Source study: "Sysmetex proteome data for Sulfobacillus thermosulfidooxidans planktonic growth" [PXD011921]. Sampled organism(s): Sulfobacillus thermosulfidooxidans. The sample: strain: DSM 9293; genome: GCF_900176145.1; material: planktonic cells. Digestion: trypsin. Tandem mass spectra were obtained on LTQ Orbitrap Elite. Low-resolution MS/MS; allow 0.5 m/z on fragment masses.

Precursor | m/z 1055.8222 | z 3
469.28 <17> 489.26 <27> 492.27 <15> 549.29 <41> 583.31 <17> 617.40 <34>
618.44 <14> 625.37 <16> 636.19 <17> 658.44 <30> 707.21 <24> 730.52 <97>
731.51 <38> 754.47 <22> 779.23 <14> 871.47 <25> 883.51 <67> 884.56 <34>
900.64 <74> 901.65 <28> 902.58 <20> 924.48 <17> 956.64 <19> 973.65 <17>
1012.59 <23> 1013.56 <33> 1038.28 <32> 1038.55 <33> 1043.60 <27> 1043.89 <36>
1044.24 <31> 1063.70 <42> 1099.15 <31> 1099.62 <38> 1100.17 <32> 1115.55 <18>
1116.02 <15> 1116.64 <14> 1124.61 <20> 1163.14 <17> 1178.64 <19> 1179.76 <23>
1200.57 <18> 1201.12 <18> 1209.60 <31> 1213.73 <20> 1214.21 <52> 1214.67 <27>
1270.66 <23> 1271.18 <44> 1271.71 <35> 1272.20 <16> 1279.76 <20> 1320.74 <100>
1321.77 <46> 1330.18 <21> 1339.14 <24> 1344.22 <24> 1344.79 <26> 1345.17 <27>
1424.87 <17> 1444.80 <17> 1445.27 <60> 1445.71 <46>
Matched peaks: 489.26 is y4; 617.40 is y5 +Q; 730.52 is y6 +L; 900.64 is y8 +GI; 1063.70 is y9 +Y; 1178.64 is y10 +D; 1279.76 is y11 +T; 1013.56 is y18(2+); 1099.62 is y20(2+) +AT; 1214.21 is y22(2+) +TQ; 1271.18 is y23(2+) +N; 1344.79 is y24(2+) +F; 1445.27 is y26(2+) +SN; 625.37 is b5; 1339.14 is b24(2+); 1124.61 is b20-18(2+); 1330.18 is b24-18(2+); 618.44 is y5+i; 731.51 is y6+i; 901.65 is y8+i
Best hit: FESNFNTQATN[Deamidated]RN[Deamidated]TDGSTDYGILQINSR, probability 30%; else FESNFNTQATNRN[Deamidated]TDGSTDYGILQ[Deamidated]INSR, probability 15%; else FESNFN[Deamidated]TQATNRN[Deamidated]TDGSTDYGILQINSR, probability 10%; else FESNFNTQATN[Deamidated]RNTDGSTDYGILQINSR as its M+1 isotope, probability 5%